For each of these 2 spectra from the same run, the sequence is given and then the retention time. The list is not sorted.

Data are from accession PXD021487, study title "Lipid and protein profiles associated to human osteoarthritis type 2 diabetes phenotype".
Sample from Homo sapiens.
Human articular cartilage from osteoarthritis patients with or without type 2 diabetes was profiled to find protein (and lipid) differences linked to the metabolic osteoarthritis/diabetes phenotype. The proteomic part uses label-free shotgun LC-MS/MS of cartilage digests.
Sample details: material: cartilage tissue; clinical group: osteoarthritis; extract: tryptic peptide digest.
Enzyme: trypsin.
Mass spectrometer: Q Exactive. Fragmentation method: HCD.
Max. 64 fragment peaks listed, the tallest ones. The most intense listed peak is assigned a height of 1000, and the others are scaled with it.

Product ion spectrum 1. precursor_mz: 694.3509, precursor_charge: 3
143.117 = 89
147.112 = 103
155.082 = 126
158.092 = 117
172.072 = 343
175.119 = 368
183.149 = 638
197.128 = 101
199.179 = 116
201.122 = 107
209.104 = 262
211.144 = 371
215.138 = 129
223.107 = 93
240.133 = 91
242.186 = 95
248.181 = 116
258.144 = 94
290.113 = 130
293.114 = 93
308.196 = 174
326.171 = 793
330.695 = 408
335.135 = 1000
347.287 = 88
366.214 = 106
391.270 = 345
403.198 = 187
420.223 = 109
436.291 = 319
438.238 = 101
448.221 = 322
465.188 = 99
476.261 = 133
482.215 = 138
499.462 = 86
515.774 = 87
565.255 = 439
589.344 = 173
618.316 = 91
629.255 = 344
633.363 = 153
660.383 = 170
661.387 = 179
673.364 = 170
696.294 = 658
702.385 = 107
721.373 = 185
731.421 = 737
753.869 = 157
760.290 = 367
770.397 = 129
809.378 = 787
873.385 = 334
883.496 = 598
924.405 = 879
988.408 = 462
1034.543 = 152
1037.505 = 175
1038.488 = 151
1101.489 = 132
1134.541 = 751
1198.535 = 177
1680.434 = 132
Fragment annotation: 175.119 y1 +R; 482.215 y3 +C[+57.0215]F; 629.255 y4 +M[+15.9949]; 760.290 y5 +M; 873.385 y6 +L; 988.408 y7 +D; 1101.489 y8 +L; 1198.535 y9 +P; 172.072 b2 +GN; 335.135 b3 +Y; 448.221 b4 +L; 673.364 b6 +KP; 883.496 b8 +PI; 661.387 b12^2+; 158.092 y1-NH3; 465.188 y3-NH3; 565.255 y4-CH4SO; 696.294 y5-CH4SO; 809.378 y6-CH4SO; 924.405 y7-CH4SO; 1134.541 y9-CH4SO; 420.223 a4; 308.196 int. PPI; 326.171 int. PLD; 436.291 int. LKPP; 633.363 int. PPIPLD
Possible identities:
- GNYLKPPIPLDLMM[+15.9949]C[+57.0215]FR | 95%
Elution time: 131.6 minutes

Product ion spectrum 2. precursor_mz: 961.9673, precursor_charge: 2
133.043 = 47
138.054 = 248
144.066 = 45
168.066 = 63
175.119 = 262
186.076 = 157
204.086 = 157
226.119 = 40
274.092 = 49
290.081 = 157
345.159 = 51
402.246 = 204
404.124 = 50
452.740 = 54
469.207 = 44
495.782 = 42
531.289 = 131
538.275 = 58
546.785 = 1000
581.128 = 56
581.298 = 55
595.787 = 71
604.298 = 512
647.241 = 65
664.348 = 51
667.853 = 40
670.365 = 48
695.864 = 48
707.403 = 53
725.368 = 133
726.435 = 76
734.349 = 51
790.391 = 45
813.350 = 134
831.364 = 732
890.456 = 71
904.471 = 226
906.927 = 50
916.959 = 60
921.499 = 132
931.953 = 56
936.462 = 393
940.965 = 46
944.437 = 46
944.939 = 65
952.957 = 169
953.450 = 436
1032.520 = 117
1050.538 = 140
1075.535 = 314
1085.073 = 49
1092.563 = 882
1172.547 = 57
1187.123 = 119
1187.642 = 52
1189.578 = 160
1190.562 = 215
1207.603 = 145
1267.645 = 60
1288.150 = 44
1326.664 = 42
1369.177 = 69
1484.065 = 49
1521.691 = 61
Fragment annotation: 175.119 y1 +R; 402.246 y3 +NL; 531.289 y4 +E; 921.499 y7 +PHR; 1092.563 y9 +GN; 546.785 y9^2+; 1207.603 y10 +N[+0.9840]; 604.298 y10^2+; 725.368 y12^2+ +NK; 345.159 b3 +AIC[+57.0215]; 831.364 b7; 1521.691 b13; 670.365 y5-NH3; 904.471 y7-NH3; 1075.535 y9-NH3; 538.275 y9-NH3^2+; 1189.578 y10-H2O; 1190.562 y10-NH3; 595.787 y10-NH3^2+; 813.350 b7-H2O; 952.957 p-H2O^2+; 953.450 p-NH3^2+; 290.081 int. C[+57.0215]E; 404.124 int. C[+57.0215]EN; 133.043 immonium C(cam)
Possible identities:
- AIC[+57.0215]ENKN[+0.9840]GNPHRENLR | 99%
Elution time: 27.1 minutes